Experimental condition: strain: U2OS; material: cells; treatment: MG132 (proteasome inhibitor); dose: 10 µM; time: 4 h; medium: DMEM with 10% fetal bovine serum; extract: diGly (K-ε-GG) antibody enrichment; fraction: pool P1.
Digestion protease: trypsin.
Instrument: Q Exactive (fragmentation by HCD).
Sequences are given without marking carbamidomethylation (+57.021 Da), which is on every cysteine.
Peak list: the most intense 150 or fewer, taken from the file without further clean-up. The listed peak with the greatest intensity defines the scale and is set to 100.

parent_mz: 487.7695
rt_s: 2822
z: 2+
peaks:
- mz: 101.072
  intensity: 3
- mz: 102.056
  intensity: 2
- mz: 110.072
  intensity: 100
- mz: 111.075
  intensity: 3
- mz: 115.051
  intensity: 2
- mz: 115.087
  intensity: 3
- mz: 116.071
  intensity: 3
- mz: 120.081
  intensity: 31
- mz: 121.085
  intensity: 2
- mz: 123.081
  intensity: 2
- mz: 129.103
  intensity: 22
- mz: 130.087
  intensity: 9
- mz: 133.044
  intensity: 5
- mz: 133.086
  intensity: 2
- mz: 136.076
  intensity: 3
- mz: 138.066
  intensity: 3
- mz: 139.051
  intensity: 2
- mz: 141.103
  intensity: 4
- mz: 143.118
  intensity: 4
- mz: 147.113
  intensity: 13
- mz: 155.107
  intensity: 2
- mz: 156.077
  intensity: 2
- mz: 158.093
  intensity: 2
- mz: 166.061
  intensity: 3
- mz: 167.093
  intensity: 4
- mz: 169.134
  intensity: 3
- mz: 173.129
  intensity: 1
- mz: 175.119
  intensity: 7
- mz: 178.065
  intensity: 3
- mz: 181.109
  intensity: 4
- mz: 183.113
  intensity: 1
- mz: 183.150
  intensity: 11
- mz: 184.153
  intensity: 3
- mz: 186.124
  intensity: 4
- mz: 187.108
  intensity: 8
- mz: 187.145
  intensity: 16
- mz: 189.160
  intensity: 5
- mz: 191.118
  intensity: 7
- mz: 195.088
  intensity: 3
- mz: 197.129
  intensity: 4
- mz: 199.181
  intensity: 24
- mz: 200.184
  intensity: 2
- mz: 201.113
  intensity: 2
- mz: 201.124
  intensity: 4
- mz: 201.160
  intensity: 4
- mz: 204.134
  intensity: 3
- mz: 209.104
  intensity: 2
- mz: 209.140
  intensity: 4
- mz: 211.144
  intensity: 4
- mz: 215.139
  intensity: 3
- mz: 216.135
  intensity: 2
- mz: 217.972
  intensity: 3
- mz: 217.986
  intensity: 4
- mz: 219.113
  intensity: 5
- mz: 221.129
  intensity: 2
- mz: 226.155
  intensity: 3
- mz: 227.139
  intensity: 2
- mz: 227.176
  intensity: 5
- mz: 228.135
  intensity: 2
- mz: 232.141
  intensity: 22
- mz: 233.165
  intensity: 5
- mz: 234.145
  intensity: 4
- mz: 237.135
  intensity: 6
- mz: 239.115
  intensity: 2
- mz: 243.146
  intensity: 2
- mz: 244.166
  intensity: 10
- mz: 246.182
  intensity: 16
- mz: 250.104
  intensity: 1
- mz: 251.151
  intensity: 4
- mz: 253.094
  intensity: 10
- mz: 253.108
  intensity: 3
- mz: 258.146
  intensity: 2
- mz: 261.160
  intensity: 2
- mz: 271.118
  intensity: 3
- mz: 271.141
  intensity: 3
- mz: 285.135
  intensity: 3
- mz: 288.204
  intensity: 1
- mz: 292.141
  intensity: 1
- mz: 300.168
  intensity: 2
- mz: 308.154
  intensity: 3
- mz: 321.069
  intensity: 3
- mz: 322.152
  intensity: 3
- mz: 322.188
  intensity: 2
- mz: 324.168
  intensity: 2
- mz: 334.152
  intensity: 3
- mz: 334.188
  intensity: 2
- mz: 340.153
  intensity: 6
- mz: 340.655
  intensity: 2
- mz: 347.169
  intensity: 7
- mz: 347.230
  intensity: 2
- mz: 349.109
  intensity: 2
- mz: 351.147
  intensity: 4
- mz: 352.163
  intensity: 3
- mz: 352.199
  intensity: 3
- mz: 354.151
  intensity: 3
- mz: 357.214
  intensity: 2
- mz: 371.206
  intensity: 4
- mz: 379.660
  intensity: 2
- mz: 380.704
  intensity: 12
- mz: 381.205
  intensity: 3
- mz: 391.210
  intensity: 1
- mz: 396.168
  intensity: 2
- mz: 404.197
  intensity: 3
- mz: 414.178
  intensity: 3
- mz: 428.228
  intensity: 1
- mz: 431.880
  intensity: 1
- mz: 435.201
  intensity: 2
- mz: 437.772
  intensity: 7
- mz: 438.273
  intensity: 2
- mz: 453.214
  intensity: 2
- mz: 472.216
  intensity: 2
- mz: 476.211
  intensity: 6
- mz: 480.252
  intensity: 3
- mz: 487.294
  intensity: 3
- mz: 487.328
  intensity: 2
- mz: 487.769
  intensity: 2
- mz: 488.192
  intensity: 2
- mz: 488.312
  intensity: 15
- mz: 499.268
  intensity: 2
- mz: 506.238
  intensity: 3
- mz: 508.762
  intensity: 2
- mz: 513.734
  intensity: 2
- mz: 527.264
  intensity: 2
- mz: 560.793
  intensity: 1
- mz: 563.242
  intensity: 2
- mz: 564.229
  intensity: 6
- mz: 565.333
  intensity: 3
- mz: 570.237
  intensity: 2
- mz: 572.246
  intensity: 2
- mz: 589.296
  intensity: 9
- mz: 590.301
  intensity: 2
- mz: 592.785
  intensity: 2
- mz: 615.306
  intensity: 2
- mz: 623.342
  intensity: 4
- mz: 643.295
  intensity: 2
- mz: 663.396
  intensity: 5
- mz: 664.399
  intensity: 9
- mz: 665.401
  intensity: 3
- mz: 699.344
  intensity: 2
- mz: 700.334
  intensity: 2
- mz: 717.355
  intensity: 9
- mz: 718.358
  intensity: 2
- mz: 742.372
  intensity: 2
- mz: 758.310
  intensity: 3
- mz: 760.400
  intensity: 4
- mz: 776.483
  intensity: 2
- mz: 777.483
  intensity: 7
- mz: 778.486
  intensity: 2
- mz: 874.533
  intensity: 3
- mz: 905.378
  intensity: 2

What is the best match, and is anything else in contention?
TLHFEISK
Confidence: 99%

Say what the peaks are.
E immonium 102.056; H immonium 110.072; H immonium iso1 111.075; F immonium 120.081; F immonium iso1 121.085; y1-H2O 129.103; y1-NH3 130.087; y1 147.113; a2 187.145; b2-H2O 197.129; b2 215.139; y2-H2O 216.135; y2 234.145; b3-H2O 334.188; y3 347.230; b3 352.199; y6++ 380.704; y6++ iso1 381.205; HFE-H2O internal 396.168; HFE internal 414.178; precursor++ 487.769; b4 499.268; LHFE internal 527.264; y5 623.342; y6 760.400
Apparently also in the isolation window: HDVM(+15.99)AHVHTFGHCCPK, charge 4, m/z 487.97; its peaks: y2 244.166; b2 253.094; b3 352.163; y3 404.197; y4 564.229; b5 570.237; y6 758.310; y7 905.378